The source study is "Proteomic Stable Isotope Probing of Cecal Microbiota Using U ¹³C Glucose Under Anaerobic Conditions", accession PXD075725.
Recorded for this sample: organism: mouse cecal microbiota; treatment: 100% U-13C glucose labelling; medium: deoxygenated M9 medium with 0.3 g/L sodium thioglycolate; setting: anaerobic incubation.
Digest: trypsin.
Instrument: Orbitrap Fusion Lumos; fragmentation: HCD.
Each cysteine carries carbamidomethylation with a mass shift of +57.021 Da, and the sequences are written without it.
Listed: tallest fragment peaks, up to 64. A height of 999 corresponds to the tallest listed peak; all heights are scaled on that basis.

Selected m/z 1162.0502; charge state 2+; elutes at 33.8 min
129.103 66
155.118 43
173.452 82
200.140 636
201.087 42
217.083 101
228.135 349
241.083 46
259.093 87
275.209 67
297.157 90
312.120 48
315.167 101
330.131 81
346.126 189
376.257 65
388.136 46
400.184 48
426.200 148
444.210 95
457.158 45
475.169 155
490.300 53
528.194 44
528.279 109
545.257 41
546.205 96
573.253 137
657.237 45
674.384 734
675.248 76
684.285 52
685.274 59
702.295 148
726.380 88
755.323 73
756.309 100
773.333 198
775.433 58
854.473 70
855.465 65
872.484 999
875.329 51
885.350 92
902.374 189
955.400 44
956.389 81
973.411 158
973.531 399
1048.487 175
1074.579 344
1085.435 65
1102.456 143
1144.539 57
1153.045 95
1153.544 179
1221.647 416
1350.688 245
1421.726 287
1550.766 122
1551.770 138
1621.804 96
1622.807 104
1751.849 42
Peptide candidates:
#1 NISEEEAEAEFTTPTPSNTKK, very strong, 99%
Mods: none
Chemical formula: C98H155N25O40
Share of listed intensity explained: 93%
Bonds covered: 17 of 20
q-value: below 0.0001
Measured neutral mass: 2322.086 Da
Residues the ladder does not order: N1-I2, P16-S17
Assignments:
* 129.103 = y1-H2O
* 200.140 = a2
* 201.087 = internal EA
* 217.083 = internal SE
* 228.135 = b2
* 241.083 = internal EE-H2O
* 259.093 = internal EE
* 275.209 = y2
* 297.157 = b3-H2O
* 312.120 = internal EEA-H2O
* 315.167 = b3
* 330.131 = internal EEA
* 346.126 = internal SEE
* 376.257 = y3
* 388.136 = internal EEE
* 400.184 = internal TPSN
* 426.200 = b4-H2O
* 444.210 = b4
* 475.169 = internal SEEE
* 490.300 = y4
* 528.279 = internal PSNTK
* 545.257 = a5
* 573.253 = b5
* 674.384 = y6
* 684.285 = b6-H2O
* 685.274 = b6-NH3
* 702.295 = b6
* 755.323 = b7-H2O
* 756.309 = b7-NH3
* 773.333 = b7
* 775.433 = y7
* 854.473 = y8-H2O
* 855.465 = y8-NH3
* 872.484 = y8
* 885.350 = b8-NH3
* 902.374 = b8
* 955.400 = b9-H2O
* 956.389 = b9-NH3
* 973.411 = b9
* 973.531 = y9
* 1048.487 = y19(2+)
* 1074.579 = y10
* 1085.435 = b10-NH3
* 1102.456 = b10
* 1153.045 = p-H2O(2+)
* 1153.544 = p-NH3(2+)
* 1221.647 = y11
* 1350.688 = y12
* 1421.726 = y13
* 1550.766 = y14
* 1551.770 = y14 iso1
* 1621.804 = y15
* 1622.807 = y15 iso1